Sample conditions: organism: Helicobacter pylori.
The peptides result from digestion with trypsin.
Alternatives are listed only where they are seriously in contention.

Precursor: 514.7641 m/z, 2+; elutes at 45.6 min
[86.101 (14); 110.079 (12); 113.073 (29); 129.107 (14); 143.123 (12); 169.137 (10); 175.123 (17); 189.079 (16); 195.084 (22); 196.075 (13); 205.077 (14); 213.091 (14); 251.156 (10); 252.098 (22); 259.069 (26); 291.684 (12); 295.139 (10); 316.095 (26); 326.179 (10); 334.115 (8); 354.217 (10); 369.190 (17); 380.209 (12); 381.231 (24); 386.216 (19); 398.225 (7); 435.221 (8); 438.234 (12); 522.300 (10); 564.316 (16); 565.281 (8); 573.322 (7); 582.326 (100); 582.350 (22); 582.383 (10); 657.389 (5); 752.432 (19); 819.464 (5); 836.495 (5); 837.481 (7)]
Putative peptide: EM(+15.99)GIPVGPGR
Confidence: 90%
Elemental formula: C43H73N13O14S
Calculated mass: 1027.5121 Da
Precursor error: +1.5 ppm
Backbone bonds with an ion: 3 of 9
Residues whose order the peaks leave open: E1-M2, G3-I4, P5-V6, G7-R10
Explained peaks: 316.10 (b3-H2O) | 369.19 (y4-NH3) | 386.22 (y4) | 582.33 (y6) | 752.43 (y8)